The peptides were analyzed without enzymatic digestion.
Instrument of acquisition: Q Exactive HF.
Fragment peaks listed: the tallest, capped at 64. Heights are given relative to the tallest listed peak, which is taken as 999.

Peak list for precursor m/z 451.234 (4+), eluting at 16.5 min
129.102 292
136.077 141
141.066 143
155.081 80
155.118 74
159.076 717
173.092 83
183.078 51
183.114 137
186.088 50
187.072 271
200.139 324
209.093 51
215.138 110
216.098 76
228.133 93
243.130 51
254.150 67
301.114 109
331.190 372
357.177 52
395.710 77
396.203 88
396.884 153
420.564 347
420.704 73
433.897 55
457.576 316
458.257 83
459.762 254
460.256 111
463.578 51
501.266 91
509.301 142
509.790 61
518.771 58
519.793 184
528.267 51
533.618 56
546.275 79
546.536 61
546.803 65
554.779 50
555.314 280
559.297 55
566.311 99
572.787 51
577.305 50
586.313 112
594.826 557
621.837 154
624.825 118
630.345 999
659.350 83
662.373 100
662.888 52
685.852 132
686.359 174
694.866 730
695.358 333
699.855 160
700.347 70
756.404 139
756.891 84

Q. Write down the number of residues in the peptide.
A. Its length is 17 residues.

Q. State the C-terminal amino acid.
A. Alanine (A).

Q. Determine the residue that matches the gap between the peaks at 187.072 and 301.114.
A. The gap equals 114.042 and corresponds to asparagine (N), which has a residue mass of 114.043.

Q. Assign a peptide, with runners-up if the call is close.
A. {"DANLEAGNVKETRASRA": "confident"}

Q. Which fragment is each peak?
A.
  159.076 a2
  186.088 int. AN
  187.072 b2
  200.139 int. NL-CO
  215.138 int. LE-CO
  228.133 int. NL
  243.130 int. LE
  301.114 b3
  331.190 y6^2
  357.177 int. NLE
  395.710 y7^2
  396.884 y11^3
  420.564 y12^3
  458.257 int. VKET
  459.762 y8^2
  460.256 y8^2 13C
  463.578 y13^3
  501.266 y14^3
  509.301 y9^2
  566.311 y10^2
  586.313 y11-NH3^2
  594.826 y11^2
  621.837 y12-NH3^2
  630.345 y12^2
  685.852 y13-H2O^2
  686.359 y13-NH3^2
  694.866 y13^2
  695.358 y13^2 13C
  699.855 b13^2
  700.347 b13^2 13C

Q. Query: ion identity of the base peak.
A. m/z: 630.345 | Ion: y12^2 | Description: the last 12 residues (AGNVKETRASRA), charge 2+